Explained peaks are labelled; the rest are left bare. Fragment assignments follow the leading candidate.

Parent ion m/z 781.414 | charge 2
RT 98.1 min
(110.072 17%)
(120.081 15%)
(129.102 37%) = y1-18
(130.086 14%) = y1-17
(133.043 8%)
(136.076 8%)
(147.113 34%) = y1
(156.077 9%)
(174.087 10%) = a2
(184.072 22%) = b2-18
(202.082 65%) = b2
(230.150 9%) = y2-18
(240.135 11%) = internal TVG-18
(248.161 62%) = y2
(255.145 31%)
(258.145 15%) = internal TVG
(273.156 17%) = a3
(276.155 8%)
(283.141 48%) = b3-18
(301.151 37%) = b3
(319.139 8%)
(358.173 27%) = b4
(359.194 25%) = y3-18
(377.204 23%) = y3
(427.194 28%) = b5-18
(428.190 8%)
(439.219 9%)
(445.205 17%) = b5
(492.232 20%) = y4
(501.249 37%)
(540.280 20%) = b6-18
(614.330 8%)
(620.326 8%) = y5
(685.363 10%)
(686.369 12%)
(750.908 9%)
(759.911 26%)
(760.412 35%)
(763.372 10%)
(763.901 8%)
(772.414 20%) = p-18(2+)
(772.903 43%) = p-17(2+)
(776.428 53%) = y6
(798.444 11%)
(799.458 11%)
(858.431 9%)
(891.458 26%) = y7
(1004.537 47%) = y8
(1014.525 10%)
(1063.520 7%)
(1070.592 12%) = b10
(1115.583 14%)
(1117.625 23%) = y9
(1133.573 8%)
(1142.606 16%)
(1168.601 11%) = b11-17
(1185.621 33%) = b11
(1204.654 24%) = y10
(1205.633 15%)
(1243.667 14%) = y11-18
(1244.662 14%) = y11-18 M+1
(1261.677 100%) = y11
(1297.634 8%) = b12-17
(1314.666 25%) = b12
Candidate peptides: {"(carb)-GTVGSILDRKDETK": "very strong"}
Mods: carbamylation on the N-terminus
Calculated mass: 1560.8107 Da
Matched intensity: 73%
Cleavages seen: 12 of 13
Protein: ATP-binding cassette sub-family E member 1 (ABCE1, P61221)
Taxon: Homo sapiens
Stretches of unproven order: G1-T2

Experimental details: The origin of the sample is Homo sapiens. Recorded for this sample: strain: HEK293T; material: cells; method: Q Exactive, data-dependent MS/MS. The digesting enzyme was trypsin. Fragmentation = HCD.